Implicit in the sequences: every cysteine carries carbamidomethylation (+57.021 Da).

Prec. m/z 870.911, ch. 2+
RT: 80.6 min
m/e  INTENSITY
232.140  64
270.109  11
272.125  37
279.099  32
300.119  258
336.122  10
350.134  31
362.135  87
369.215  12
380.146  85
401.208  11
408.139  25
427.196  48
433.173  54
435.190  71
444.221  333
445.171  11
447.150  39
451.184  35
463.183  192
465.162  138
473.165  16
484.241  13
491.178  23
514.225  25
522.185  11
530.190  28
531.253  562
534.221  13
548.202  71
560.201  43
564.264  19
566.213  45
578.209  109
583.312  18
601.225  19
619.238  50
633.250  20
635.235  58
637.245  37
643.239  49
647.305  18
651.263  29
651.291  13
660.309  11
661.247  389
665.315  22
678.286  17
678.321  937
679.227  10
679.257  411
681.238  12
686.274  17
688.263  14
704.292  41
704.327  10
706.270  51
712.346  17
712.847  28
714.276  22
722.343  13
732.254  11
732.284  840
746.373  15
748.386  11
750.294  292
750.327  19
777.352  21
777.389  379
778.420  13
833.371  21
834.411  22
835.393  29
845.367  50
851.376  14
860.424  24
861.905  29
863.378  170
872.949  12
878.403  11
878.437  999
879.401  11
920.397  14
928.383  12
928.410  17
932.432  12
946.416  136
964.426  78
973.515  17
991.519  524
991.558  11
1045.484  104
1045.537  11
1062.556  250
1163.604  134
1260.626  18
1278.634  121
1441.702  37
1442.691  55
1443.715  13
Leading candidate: (ac)-AGEYDTAITVFSPDGR - very high
Mods: acetylation on the N-terminus; Elemental formula: C76H113N19O28; Calculated mass: 1739.8002 Da; Intensity explained: 87%; Bond coverage: 11 of 15; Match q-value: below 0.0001
Peak labels:
* 232.140 = y2
* 444.221 = y4
* 531.253 = y5
* 678.321 = y6
* 777.389 = y7
* 878.437 = y8
* 991.519 = y9
* 1062.556 = y10
* 1163.604 = y11
* 1278.634 = y12
* 1441.702 = y13
* 300.119 = b3
* 463.183 = b4
* 578.209 = b5
* 679.257 = b6
* 750.294 = b7
* 863.378 = b8
* 964.426 = b9
* 427.196 = y4-17
* 514.225 = y5-17
* 660.309 = y6-18
* 860.424 = y8-18
* 973.515 = y9-18
* 1045.537 = y10-17
* 1260.626 = y12-18
* 712.346 = y13-18^2
* 777.352 = y14-17^2
* 445.171 = b4-18
* 560.201 = b5-18
* 661.247 = b6-18
* 732.284 = b7-18
* 845.367 = b8-18
* 946.416 = b9-18
* 1045.484 = b10-18
* 272.125 = a3
* 435.190 = a4
* 651.263 = a6
* 861.905 = prec-18^2
* 270.109 = internal PDG
* 279.099 = internal YD
* 350.134 = internal GEY
* 362.135 = internal YDT-18
* 380.146 = internal YDT
* 408.139 = internal EYD
* 451.184 = internal YDTA
* 465.162 = internal GEYD
* 712.847 = y13-18^2 iso1

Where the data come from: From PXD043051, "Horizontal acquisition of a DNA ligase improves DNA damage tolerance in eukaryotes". The sample was prepared from Adineta vaga. The protease here was trypsin. The mass spectrometer used for acquisition was timsTOF Pro.